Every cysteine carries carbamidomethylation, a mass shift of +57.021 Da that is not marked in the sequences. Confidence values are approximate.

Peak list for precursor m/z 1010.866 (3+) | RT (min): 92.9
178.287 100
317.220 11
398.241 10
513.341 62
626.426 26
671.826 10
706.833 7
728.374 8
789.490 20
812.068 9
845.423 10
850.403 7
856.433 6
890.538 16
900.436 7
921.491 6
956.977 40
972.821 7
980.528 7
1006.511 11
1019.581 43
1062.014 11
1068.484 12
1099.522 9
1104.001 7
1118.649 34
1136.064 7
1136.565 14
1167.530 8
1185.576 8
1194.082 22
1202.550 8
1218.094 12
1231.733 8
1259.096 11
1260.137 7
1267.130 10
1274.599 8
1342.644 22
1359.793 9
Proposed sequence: QVAVSGWQENSGVSLEQLVETYLPVGLK
Confidence in the match: very high
Mods: none; Molecular formula: C136H216N34O44; Calculated mass: 3029.5710 Da; Cleavages seen: 14 of 27; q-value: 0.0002; Protein: 1-(5-phosphoribosyl)-5-[(5-phosphoribosylamino)methylideneamino] imidazole-4-carboxamide isomerase (hisA, Q9S5G4); Residues: 139-166; Neutral mass: 3029.576 Da; Stretches of unproven order: Q1-V4, S5-W7, E9-N10, S11-V13, S14-E16, P24-V25, G26-K28
Ion assignments:
y3 317.220
b4 398.241
y5 513.341
y6 626.426
b7 728.374
y7 789.490
b8 856.433
y8 890.538
y9 1019.581
b10 1099.522
y10 1118.649
y11 1231.733
b13 1342.644
y12 1359.793

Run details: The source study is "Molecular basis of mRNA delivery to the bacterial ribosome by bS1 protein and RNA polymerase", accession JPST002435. Organism of origin: Escherichia coli. Experimental condition: fraction: peptide SEC fraction 6. Digestion enzyme: trypsin. Spectra were acquired by HCD fragmentation; the instrument was Orbitrap Fusion Lumos.